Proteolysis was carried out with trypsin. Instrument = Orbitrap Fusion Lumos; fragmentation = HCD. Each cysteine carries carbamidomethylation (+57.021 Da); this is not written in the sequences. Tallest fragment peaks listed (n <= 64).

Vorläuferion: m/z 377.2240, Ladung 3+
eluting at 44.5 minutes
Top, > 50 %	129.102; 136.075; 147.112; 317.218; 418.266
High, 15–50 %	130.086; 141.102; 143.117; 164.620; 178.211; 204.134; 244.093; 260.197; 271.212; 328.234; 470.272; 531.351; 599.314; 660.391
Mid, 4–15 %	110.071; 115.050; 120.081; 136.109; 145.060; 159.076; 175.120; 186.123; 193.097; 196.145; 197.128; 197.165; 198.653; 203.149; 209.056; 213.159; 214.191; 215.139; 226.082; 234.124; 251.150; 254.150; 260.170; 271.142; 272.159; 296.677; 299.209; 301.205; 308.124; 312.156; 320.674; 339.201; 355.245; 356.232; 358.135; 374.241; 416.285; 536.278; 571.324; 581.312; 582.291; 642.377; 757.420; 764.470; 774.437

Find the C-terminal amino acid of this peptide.
K (lysine).

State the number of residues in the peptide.
The peptide is 9 residues long.

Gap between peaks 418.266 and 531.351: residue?
Gap 113.085: leucine or isoleucine (L/I), residue mass 113.084.

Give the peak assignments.
147.112 -> y1; 260.197 -> y2; 317.218 -> y3; 418.266 -> y4; 531.351 -> y5; 660.391 -> y6; 774.437 -> y7; 356.232 -> b2; 470.272 -> b3; 599.314 -> b4; 129.102 -> y1-H2O; 130.086 -> y1-NH3; 299.209 -> y3-H2O; 642.377 -> y6-H2O; 339.201 -> b2-NH3; 582.291 -> b4-NH3; 328.234 -> a2; 571.324 -> a4; 159.076 -> int(TG); 197.128 -> int(LT-H2O); 215.139 -> int(LT); 226.082 -> int(NE-H2O); 244.093 -> int(NE); 254.150 -> int(LTG-H2O); 272.159 -> int(LTG)

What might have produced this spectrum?
K(gg)INELTGIK
Match confidence: high

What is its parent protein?
26S proteasome regulatory subunit 7 (PSMC2, P35998), residues 58 to 66.

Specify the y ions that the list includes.
y1, y2, y3, y4, y5, y6 and y7.

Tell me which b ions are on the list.
b2, b3 and b4.

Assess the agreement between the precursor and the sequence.
Error -0.1 ppm vs. calculated m/z 377.2240.